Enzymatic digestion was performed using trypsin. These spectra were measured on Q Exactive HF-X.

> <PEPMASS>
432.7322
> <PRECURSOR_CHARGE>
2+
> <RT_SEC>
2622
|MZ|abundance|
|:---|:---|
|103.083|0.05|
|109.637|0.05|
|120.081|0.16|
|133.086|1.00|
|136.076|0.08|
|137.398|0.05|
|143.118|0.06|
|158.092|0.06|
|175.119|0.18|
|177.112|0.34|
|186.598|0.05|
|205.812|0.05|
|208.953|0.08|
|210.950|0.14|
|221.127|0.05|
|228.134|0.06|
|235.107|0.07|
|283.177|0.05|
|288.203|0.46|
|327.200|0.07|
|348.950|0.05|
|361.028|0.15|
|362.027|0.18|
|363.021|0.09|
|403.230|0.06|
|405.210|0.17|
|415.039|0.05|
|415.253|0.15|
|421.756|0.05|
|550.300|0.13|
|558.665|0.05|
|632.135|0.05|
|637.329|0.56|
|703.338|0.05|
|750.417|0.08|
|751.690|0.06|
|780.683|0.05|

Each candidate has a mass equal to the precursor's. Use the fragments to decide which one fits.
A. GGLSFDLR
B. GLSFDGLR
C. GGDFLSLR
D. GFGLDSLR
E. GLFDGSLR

A - GGLSFDLR. Matching b and y ions: 7 for A, 3 for B, 3 for C, 2 for D and 2 for E.

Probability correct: 99%
Annotated peaks: {"immonium F": 120.081, "y1-NH3+": 158.092, "y1+": 175.119, "b3+": 228.134, "y2+": 288.203, "y3+": 403.230, "GLSF internal": 405.210, "y4+": 550.300, "y5+": 637.329, "y6+": 750.417}